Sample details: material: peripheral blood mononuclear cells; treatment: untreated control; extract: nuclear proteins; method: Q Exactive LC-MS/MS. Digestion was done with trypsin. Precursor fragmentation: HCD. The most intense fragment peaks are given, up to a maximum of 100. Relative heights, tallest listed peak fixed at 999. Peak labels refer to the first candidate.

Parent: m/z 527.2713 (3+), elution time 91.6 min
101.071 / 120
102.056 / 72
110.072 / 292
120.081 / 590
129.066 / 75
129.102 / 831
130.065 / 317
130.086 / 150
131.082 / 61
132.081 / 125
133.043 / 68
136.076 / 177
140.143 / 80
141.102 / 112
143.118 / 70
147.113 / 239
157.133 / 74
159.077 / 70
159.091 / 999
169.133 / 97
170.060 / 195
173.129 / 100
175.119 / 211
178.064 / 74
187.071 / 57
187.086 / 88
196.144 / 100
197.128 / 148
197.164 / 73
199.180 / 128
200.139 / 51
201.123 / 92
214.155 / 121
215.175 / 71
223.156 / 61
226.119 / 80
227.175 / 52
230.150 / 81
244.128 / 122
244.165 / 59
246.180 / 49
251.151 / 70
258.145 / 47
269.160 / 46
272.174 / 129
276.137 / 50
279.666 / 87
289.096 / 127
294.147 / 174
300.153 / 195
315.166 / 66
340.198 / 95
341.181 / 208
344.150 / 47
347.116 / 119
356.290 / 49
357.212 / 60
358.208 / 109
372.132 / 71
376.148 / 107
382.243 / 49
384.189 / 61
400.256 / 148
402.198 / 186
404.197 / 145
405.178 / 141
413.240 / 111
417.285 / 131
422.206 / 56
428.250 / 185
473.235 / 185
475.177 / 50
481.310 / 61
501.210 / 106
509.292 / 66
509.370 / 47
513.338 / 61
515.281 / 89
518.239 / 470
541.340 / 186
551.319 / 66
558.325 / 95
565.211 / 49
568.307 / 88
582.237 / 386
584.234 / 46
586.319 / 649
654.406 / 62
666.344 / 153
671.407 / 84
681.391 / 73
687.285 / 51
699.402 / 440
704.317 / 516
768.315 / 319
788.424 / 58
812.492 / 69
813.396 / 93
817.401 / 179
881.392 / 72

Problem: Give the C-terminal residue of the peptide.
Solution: K, that is, lysine.

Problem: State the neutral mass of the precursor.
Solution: 1578.792 Da, found by subtracting 1.00728 from the m/z and multiplying the difference by 3.

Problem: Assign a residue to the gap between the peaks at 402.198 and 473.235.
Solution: The match is alanine (A): gap 71.037, residue mass 71.037.

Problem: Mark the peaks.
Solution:
mz,ion
147.113,y1
294.147,y2
422.206,y3
582.237,y4
768.315,y5
881.392,y6
159.077,b2
402.198,b4
473.235,b5
586.319,b6
699.402,b7
812.492,b8
129.102,y1-H2O
130.086,y1-NH3
230.150,y2-CH4SO
276.137,y2-H2O
358.208,y3-CH4SO
404.197,y3-H2O
405.178,y3-NH3
518.239,y4-CH4SO
565.211,y4-NH3
704.317,y5-CH4SO
376.148,y5-NH3 2+
817.401,y6-CH4SO
269.160,b3-H2O
384.189,b4-H2O
568.307,b6-H2O
681.391,b7-H2O
131.082,a2
558.325,a6
671.407,a7
300.153,int. DAL
315.166,int. AKD
413.240,int. DALL
428.250,int. KDAL
475.177,int. WC(cam)Q
101.071,immonium Q
133.043,immonium C(cam)
159.091,immonium W

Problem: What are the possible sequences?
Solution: SAKDALLLWC(cam)QM(ox)K
Confidence: confident, 99%
Alternatives: none found

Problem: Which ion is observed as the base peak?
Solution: The peak at m/z 159.091 comes from immonium W, that is, the immonium ion of tryptophan.

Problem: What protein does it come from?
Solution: Spectrin beta chain, erythrocytic (SPTB, P11277), residues 174 to 186 (not unique: other genes encoding it, 3).